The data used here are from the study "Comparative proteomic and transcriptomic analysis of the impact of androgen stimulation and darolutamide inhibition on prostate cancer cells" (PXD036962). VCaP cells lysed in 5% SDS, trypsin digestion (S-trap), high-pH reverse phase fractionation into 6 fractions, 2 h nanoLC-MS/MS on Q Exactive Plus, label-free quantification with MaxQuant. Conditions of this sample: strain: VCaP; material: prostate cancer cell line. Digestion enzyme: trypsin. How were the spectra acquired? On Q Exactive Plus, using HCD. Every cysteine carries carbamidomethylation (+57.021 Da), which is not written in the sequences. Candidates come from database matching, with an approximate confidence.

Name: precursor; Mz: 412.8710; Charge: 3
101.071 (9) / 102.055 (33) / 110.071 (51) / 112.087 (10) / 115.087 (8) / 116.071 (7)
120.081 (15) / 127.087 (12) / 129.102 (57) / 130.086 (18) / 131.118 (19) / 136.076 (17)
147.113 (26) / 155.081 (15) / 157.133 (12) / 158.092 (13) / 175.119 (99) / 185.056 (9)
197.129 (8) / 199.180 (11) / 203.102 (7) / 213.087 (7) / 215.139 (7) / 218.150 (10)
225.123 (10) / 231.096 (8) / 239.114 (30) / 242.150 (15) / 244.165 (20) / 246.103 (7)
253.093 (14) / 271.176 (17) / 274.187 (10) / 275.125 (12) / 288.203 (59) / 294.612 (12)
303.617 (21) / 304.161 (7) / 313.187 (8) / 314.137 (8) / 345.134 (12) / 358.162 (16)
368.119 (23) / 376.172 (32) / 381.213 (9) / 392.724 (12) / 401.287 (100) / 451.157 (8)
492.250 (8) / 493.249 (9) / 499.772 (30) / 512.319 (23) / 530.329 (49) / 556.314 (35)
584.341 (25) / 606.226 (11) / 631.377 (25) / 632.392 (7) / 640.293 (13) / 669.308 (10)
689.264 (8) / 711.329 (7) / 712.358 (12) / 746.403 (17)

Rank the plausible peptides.
THHN(deam)DTELIR
Chance of being right: 99%

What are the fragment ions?
y1+: 175.119
y2+: 288.203
y3+: 401.287
y4+: 530.329
y5+: 631.377
y6+: 746.403
b2+: 239.114
b3+: 376.172
b4++: 246.103
b5+: 606.226
b5++: 303.617
y1-NH3+: 158.092
y2-NH3+: 271.176
y4-H2O+: 512.319
b3-H2O+: 358.162
b5-H2O++: 294.612
b6-H2O+: 689.264
b6-H2O++: 345.134
internal TE-CO: 203.102
internal TE-H2O: 213.087
internal TE: 231.096
internal HN(deam): 253.093
internal HH: 275.125
internal HN(deam)D: 368.119
immonium E: 102.055
immonium H: 110.071
immonium R-NH3: 112.087

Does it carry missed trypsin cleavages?
No site was missed.

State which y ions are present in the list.
y1, y2, y3, y4, y5 and y6.

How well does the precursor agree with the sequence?
Compared with the calculated m/z (412.8704), the error amounts to +1.4 ppm.

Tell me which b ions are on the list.
b2, b3, b4 and b5.